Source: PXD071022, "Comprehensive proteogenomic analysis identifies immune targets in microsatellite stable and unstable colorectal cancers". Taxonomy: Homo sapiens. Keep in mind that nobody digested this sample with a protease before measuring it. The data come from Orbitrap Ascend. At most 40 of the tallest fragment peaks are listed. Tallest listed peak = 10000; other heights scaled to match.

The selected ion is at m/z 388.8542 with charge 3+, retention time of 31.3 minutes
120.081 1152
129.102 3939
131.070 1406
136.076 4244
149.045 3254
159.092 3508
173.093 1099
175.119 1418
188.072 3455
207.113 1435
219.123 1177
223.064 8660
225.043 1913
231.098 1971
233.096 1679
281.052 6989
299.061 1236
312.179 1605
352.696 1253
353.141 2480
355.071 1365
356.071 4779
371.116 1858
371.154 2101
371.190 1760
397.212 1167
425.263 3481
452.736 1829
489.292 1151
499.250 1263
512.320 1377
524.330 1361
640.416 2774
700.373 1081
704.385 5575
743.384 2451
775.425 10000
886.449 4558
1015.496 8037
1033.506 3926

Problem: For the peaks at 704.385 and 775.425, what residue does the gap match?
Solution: gap=71.040; residue=alanine (A); residue mass=71.037

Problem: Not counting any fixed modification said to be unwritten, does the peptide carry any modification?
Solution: Modifications to report: none.

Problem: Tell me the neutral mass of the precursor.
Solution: With 1.00728 as the proton mass, (m/z − 1.00728) × 3 = 1163.541 Da.

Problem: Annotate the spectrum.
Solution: imm. W = 159.092 | a2 = 233.096 | y5²⁺ = 352.696 | y7²⁺ = 452.736 | y3 = 489.292 | y5 = 704.385 | y6 = 775.425 | y7-H2O = 886.449 | y8-H2O = 1015.496 | y8 = 1033.506

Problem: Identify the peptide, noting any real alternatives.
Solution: MEEASQRKW
Estimated confidence: 99%
Other contenders: none

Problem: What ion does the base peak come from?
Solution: m/z 775.425, ion y6, the last 6 residues (ASQRKW), charge 1+.